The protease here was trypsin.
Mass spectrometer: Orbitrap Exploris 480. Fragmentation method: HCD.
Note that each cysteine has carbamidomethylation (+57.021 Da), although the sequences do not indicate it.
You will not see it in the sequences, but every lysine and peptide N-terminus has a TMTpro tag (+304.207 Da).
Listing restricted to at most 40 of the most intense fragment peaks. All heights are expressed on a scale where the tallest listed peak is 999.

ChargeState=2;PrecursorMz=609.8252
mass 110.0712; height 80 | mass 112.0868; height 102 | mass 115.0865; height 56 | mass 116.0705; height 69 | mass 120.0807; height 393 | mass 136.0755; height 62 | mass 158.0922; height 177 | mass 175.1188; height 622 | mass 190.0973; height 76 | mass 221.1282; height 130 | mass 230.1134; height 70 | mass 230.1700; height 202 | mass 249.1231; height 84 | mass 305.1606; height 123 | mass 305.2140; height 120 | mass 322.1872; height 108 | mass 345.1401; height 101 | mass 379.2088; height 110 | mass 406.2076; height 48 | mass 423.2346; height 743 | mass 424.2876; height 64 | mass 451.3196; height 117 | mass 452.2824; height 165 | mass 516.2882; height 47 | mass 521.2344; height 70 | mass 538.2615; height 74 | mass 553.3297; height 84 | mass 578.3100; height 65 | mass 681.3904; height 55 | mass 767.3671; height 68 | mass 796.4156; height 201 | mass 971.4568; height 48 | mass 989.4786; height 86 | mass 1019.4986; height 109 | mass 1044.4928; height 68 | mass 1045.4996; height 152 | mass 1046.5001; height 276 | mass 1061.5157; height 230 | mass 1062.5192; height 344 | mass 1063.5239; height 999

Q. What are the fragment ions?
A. y1 (175.1188); y2 (322.1872); y3 (423.2346); y4 (538.2615); y6 (767.3671); b1 (452.2824); b2 (553.3297); b3 (681.3904); b4 (796.4156); y1-NH3 (158.0922); y2-NH3 (305.1606); y3-NH3 (406.2076); y4-NH3 (521.2344); a1 (424.2876); int. TF-CO (221.1282); int. TQ (230.1134); int. TF (249.1231); int. TQD (345.1401); R-NH3 immonium (112.0868); F immonium (120.0807); whole tag (305.2140)

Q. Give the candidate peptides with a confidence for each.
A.
* FTQDTFR, almost certain

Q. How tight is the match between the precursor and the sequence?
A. From the calculated m/z, 609.8255, an error of -0.6 ppm follows.

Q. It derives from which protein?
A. Cadherin-3 (CDH3, P22223), residues 215 to 221.

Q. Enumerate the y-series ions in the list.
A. y1, y2, y3, y4 and y6.

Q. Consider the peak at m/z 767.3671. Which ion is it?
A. mz=767.3671; ion=y6; description=the last 6 residues (TQDTFR), charge 1+